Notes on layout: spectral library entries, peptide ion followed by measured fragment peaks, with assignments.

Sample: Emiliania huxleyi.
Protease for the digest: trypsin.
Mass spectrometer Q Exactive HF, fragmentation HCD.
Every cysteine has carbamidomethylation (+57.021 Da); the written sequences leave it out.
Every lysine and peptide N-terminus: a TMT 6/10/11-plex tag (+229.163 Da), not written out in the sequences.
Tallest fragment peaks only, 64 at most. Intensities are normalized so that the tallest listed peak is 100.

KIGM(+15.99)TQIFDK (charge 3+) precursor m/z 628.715
[116.071, 9]
[120.081, 8] F immonium
[136.076, 4]
[173.150, 8]
[175.119, 6]
[176.160, 7]
[186.153, 6]
[188.160, 8]
[213.124, 50]
[222.157, 3]
[229.167, 3]
[230.170, 100] cleaved tag
[247.197, 5]
[248.181, 10]
[273.213, 7]
[280.220, 13]
[294.218, 9] b1++
[301.208, 5]
[301.244, 6]
[313.244, 4]
[315.260, 4]
[317.203, 3]
[329.239, 5]
[331.218, 3]
[331.254, 3]
[336.762, 15]
[343.255, 4]
[345.224, 3]
[350.760, 3] b2++
[359.249, 3] y1-NH3
[376.276, 58] y1
[379.271, 12] b3++
[406.792, 6]
[416.271, 2]
[420.789, 6]
[432.313, 3]
[433.310, 3]
[443.282, 3]
[449.300, 3]
[457.315, 7]
[471.313, 6]
[473.329, 10]
[475.345, 3]
[479.826, 9]
[489.361, 3]
[491.303, 10] y2
[515.340, 3]
[521.345, 11]
[526.338, 4]
[535.343, 21]
[567.341, 3] b6++
[577.888, 4]
[587.429, 6] b1
[591.884, 4]
[601.705, 3]
[607.380, 12] parent-CH4SO+++
[609.308, 3]
[638.371, 14] y3
[670.407, 2]
[722.932, 3]
[751.456, 4] y4
[803.388, 3]
[833.007, 3]
[973.494, 3]
How sure: 99%

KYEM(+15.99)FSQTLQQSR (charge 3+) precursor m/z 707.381
[101.071, 5] Q immonium
[102.055, 25] E immonium
[115.087, 4]
[116.071, 5]
[120.081, 7] F immonium
[136.076, 8] Y immonium
[155.082, 8]
[158.093, 10] y1-NH3
[167.082, 5]
[173.150, 8]
[175.119, 25] y1
[176.160, 7]
[186.153, 7]
[188.160, 9]
[195.077, 12]
[201.087, 49]
[213.087, 11]
[230.171, 100] cleaved tag
[231.098, 7]
[241.082, 67]
[247.197, 11]
[248.181, 12]
[259.093, 22]
[262.151, 5] y2
[273.213, 5]
[280.220, 21]
[294.218, 13] b1++
[301.244, 5]
[317.202, 7]
[349.244, 6]
[352.114, 10]
[361.752, 25]
[370.124, 4]
[375.749, 7] b2++
[376.276, 15]
[377.239, 8]
[390.210, 5] y3
[426.273, 28]
[432.313, 5]
[440.271, 47] b3++
[481.790, 12]
[492.266, 9]
[518.269, 7] y4
[528.319, 14]
[541.327, 13]
[555.323, 7]
[587.428, 6] b1
[589.835, 4]
[598.839, 5]
[607.293, 31]
[607.353, 5]
[631.353, 8] y5
[662.869, 10]
[678.330, 16]
[680.376, 5]
[686.046, 22] parent-CH4SO+++
[704.389, 5]
[732.401, 6] y6
[807.373, 19]
[860.459, 5] y7
[936.417, 11]
[947.493, 9] y8
[950.005, 6]
[950.504, 7]
How sure: 99%